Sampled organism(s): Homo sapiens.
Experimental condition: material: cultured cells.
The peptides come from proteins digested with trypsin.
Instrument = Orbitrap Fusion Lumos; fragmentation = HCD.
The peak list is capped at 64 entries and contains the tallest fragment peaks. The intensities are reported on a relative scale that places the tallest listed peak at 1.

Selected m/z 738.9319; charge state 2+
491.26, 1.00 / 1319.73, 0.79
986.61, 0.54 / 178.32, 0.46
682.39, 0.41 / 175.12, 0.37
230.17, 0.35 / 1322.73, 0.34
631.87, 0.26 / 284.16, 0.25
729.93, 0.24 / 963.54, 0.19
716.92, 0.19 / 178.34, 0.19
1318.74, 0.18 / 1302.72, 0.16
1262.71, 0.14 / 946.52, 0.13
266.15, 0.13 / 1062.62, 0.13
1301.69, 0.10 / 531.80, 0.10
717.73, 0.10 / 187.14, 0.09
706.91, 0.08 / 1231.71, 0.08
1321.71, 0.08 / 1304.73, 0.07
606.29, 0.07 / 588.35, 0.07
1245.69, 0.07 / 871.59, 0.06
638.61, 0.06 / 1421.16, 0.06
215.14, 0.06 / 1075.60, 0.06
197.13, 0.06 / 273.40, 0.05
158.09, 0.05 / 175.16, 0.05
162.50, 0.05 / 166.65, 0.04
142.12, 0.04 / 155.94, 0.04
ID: ITSIVK[+229.1629]DSSAAR
Certainty: 99%
Mods: a TMT 6/10/11-plex tag on K6
Molecular formula: C60[13C]4H114N17[15N]O21
Matched intensity: 59%
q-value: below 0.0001
Organism: Homo sapiens
Neutral mass: 1475.849 Da
Identified fragments: 491.26 y5+ | 986.61 b7+ | 682.39 y11++ | 175.12 y1+ | 230.17 cleaved tag | 631.87 y10++ | 284.16 b3-H2O+ | 729.93 precursor-H2O++ | 963.54 y7+ | 1262.71 y10+ | 946.52 y7-NH3+ | 1062.62 y8+ | 531.80 y8++ | 187.14 a2+ | 1231.71 b10+ | 606.29 y6+ | 588.35 y9++ | 1245.69 y10-NH3+ | 871.59 b6+ | 215.14 b2+ | 197.13 b2-H2O+ | 158.09 y1-NH3+